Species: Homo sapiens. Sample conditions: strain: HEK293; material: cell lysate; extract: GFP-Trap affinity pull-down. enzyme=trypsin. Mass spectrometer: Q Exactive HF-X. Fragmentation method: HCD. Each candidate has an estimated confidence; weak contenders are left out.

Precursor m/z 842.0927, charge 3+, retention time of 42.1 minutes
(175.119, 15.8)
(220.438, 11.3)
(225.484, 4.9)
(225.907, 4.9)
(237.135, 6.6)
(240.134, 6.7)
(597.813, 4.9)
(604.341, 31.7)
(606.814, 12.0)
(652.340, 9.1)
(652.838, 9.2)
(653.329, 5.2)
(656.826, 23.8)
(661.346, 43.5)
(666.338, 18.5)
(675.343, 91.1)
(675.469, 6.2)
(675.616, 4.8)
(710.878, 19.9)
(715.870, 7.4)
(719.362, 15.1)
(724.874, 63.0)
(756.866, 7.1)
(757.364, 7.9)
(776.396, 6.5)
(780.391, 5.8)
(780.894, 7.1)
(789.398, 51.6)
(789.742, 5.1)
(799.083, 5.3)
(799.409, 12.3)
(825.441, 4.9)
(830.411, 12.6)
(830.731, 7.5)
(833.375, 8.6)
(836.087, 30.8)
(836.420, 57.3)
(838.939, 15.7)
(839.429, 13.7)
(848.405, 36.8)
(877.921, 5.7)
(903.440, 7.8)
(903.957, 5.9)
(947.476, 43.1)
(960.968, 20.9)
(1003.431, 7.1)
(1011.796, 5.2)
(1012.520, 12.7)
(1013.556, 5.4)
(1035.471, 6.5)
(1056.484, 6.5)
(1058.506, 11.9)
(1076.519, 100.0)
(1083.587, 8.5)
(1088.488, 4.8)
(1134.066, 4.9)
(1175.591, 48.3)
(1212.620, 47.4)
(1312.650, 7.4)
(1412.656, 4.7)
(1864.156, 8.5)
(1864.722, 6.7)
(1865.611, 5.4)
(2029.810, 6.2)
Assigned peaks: 1076.519 y9, 675.343 b11^2, 724.874 b12^2, 836.420 precursor-17^3, 789.398 b13^2, 1175.591 y10, 1212.620 b10, 947.476 y8, 848.405 y7, 604.341 y5, 836.087 precursor-18^3, 656.826 y11^2, 960.968 b16^2, 666.338 b11-18^2, 175.119 y1, 838.939 b14^2, 719.362 y6, 606.814 b10^2, 1058.506 y9-18, 1083.587 b9, 757.364 y13^2+i, 1312.650 y11, 715.870 b12-18^2, 780.894 b13-18^2+i, 756.866 y13^2, 240.134 b2-18, 237.135 int(HV), 780.391 b13-18^2, 799.083 y20^3, 597.813 b10-18^2, 1134.066 y19^2
Possible peptides:
1. EKLQRDLEAEHVEVEDTTLNR: high
Error: -0.1 ppm | Explained intensity: 74% | Bonds covered: 12 of 20 | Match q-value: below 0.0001 | Taxon: Homo sapiens | Measured neutral mass: 2523.256 Da | Order not fixed by the main ion series: L3-E8, T17-N20